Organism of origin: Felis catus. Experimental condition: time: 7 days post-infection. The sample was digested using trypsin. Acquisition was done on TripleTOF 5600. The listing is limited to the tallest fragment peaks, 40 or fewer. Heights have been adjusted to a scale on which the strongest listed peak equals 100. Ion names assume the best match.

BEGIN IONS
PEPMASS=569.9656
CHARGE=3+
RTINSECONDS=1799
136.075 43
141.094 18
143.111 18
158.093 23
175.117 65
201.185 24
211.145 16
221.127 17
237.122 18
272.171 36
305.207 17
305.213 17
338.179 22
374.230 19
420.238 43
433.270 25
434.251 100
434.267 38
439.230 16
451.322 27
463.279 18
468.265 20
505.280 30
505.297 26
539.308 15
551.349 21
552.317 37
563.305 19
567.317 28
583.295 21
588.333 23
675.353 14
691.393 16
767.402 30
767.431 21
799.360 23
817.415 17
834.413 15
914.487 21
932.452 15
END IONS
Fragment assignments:
- immonium Y, 136.075
- y1-NH3, 158.093
- y1, 175.117
- cleaved tag, 305.213
- y2, 338.179
- b1, 434.251
- y3, 439.230
- b2, 505.297
- y4, 552.317
- b3-H2O, 588.333
- b4-H2O, 675.353
- y6, 767.402
- y7, 914.487
Peptide call: (+304.21)-EATSTFTNITYR
ID confidence: 0.99
Mods: an iTRAQ 8-plex tag on the N-terminus
Molecular formula: C68[13C]7H118N19[15N]O25
Intensity explained: 42%
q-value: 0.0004
Order taken from the database: T3-T5, T7-N8